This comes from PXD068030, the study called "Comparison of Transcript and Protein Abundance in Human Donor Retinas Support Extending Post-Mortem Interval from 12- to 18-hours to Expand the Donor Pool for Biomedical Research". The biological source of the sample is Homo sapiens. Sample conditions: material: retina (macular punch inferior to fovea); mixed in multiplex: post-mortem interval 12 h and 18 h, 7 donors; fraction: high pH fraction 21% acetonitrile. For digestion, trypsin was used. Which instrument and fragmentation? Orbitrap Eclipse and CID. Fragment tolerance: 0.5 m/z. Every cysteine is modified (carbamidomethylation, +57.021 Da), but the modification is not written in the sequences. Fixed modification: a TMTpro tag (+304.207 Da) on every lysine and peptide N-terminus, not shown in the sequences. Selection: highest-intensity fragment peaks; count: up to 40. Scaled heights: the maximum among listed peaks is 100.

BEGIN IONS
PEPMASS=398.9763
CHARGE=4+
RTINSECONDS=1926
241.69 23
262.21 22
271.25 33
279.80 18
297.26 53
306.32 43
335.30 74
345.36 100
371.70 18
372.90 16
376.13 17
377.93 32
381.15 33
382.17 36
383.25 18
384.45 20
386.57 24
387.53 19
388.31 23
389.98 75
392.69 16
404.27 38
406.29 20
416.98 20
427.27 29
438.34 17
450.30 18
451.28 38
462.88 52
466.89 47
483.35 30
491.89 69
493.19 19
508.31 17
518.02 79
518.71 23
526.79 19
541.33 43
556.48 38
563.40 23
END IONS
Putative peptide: VHQIAEEHGLR - 99%
Formula: C63[13C]7H114N20[15N]2O20
Theoretical neutral mass: 1591.8755 Da
Intensity explained: 39%
Cleavages seen: 8 of 10
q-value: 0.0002
Protein's organism: Homo sapiens
Peak annotations: 345.36 (y3 +GLR), 306.32 (y5 2+ +EH), 406.29 (y7 2+ +AE), 462.88 (y8 2+ +I), 526.79 (y9 2+ +Q), 404.27 (b1 +V), 541.33 (b2 +H), 335.30 (b3 2+ +Q), 427.27 (b5 2+ +IA), 491.89 (b6 2+ +E), 556.48 (b7 2+ +E)